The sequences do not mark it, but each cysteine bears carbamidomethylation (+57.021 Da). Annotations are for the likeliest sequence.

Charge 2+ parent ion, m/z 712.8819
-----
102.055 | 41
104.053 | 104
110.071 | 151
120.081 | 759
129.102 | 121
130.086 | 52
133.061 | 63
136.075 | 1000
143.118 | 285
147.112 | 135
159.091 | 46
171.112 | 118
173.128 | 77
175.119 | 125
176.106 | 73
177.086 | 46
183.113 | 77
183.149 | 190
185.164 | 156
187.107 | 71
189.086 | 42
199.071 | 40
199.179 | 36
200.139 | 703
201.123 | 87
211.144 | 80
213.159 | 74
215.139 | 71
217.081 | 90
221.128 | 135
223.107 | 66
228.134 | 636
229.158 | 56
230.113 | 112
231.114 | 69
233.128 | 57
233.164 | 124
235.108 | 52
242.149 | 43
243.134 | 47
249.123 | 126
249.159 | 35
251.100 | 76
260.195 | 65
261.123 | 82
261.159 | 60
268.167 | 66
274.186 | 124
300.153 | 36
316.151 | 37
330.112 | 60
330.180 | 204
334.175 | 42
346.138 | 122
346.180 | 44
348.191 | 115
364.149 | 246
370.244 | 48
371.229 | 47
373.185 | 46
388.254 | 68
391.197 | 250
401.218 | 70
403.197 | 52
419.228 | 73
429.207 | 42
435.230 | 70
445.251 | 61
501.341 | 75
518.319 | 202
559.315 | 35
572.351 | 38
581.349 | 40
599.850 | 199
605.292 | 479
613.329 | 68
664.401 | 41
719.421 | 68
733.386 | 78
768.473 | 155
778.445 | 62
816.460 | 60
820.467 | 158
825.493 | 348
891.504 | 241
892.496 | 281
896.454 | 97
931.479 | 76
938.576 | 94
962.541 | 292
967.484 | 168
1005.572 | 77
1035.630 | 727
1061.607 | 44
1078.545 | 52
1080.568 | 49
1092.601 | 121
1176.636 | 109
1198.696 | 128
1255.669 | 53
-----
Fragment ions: 175.119 -> y(1); 572.351 -> y(5); 719.421 -> y(6); 820.467 -> y(7); 891.504 -> y(8); 962.541 -> y(9); 1061.607 -> y(10); 1176.636 -> y(11); 249.123 -> b(2); 364.149 -> b(3); 605.292 -> b(6); 231.114 -> b(2)-H2O; 346.138 -> b(3)-H2O; 221.128 -> a(2); 242.149 -> internal VAA; 316.151 -> internal TDV; 391.197 -> internal AATF; 120.081 -> imm. F
Best candidate: FTDVAATFNGIIR (near certain, 99%)
PTMs: none
Elemental formula: C65H101N17O19
Calculated mass: 1423.7460 Da
Precursor mass error: +2.3 ppm
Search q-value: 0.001
Order not fixed by the main ion series: F1-T2, N9-I12

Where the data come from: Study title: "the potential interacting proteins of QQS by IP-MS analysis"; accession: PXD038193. The sample analysed here came from Arabidopsis thaliana. The sample was digested using trypsin. The instrument was LTQ, and the fragmentation method was HCD.